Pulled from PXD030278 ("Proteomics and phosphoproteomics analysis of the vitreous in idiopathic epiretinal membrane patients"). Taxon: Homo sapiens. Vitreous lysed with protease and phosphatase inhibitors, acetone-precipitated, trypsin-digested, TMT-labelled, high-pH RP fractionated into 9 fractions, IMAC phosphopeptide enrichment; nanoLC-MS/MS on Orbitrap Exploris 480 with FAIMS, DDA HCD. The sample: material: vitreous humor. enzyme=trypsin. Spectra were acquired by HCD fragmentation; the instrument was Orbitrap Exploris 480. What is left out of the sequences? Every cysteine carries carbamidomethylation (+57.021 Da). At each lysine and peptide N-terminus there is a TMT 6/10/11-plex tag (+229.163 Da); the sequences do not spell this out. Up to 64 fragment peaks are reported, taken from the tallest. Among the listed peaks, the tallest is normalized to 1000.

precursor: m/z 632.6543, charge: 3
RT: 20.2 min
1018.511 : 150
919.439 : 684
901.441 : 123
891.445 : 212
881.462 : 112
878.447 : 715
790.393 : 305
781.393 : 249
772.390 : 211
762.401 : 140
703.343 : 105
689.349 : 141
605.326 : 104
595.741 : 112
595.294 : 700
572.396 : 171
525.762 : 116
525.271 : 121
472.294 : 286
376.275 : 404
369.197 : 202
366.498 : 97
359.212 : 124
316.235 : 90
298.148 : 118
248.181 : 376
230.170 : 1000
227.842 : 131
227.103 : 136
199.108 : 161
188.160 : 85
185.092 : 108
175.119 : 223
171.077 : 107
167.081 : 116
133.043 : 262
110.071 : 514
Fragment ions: 175.119: y1, 369.197: y3, 595.294: y5, 298.148: y5²⁺, 781.393: y7, 878.447: y8, 359.212: b1, 472.294: b2, 689.349: b4, 790.393: b5, 919.439: b6, 1018.511: b7, 772.390: b5-H2O, 901.441: b6-H2O, 762.401: a5, 891.445: a6, 167.081: int(PS-H2O), 185.092: int(PS), 199.108: int(PE-CO), 227.103: int(PE), 110.071: H immonium, 133.043: C(cam) immonium, 230.170: cleaved tag
Hits: {"ELCGTEVPSVPEHGR": 0.99}
Modified residues: only the fixed ones
Elemental formula: C77[13C]4H131N22[15N]O27S
Intensity explained: 76%
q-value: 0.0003
Species: Homo sapiens
Measured neutral mass: 1894.941 Da